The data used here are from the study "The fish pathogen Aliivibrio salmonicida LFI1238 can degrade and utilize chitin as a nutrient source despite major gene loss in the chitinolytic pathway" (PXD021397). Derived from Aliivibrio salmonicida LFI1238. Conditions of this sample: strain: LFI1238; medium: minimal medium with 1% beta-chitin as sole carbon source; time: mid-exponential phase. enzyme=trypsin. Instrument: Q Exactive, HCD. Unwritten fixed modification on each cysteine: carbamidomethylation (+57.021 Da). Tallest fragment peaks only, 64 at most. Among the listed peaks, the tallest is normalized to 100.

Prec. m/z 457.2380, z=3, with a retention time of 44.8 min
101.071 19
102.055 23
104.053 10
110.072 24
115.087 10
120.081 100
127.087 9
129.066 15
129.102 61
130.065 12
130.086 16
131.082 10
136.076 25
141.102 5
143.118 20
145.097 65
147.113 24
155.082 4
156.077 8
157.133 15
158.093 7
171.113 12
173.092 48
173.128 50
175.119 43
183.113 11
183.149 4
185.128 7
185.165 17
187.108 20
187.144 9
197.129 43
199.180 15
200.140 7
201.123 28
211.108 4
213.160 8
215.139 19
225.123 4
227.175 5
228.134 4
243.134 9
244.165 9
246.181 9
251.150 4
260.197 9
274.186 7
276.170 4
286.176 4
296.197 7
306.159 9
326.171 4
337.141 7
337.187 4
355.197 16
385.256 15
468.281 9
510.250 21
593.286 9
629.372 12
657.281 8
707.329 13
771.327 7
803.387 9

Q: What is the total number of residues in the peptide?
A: Peptide length = 12 residues.

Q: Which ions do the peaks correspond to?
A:
mz,ion
175.119,y1
306.159,y2
510.250,y4
657.281,y5
771.327,y6
173.092,b2
286.176,b3
158.093,y1-NH3
593.286,y5-CH4SO
707.329,y6-CH4SO
155.082,b2-H2O
355.197,b4-H2O
468.281,b5-H2O
145.097,a2
104.053,immonium M
120.081,immonium F

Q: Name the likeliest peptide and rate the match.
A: TALSILNM(ox)GFMR 99%

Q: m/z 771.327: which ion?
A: m/z 771.327, ion y6, the last 6 residues (NMGFMR), charge 1+.